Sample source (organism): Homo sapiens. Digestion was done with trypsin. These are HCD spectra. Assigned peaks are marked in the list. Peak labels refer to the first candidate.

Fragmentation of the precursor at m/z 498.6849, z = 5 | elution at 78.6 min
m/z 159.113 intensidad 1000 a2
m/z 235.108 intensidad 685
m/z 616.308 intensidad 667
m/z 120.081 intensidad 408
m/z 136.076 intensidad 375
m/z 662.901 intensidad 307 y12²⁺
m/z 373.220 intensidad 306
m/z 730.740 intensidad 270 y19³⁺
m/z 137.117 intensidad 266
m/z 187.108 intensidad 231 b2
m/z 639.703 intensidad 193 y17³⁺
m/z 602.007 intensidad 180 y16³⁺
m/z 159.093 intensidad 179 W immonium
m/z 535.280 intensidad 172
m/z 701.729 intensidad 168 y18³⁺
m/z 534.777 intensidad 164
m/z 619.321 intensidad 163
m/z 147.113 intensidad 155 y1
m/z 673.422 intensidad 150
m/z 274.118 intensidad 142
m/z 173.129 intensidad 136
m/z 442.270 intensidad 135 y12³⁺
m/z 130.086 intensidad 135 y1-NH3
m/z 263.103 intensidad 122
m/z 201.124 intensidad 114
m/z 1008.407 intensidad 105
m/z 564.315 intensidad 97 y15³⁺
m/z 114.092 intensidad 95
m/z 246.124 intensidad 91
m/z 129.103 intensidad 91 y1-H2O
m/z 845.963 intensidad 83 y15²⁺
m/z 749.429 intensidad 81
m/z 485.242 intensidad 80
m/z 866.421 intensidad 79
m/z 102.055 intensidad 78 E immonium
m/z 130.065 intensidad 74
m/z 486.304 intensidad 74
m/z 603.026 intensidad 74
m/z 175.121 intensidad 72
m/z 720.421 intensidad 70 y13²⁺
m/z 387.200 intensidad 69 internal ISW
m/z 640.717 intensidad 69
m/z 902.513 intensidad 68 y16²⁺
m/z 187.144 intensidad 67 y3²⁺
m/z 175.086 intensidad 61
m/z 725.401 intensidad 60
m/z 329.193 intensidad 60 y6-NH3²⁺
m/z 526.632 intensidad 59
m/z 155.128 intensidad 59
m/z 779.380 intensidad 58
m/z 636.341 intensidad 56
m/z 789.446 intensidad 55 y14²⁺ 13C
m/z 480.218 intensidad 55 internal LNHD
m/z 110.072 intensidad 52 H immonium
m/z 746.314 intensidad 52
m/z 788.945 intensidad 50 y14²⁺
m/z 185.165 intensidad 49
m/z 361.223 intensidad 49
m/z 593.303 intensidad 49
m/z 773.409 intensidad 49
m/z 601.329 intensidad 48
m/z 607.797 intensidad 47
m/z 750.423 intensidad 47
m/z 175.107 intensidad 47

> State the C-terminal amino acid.
K = lysine.

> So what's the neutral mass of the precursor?
Result 2488.388 Da; calc: (m/z − 1.00728) × 5.

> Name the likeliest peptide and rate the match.
1. SVISWLLNHDPAKRPTATELLK	99%

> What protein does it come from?
eIF-2-alpha kinase GCN2 (EIF2AK4, Q9P2K8), residues 976 to 997.

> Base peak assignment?
The ion observed at m/z 159.113 is a2. It represents the first 2 residues (SV), charge 1+, minus CO.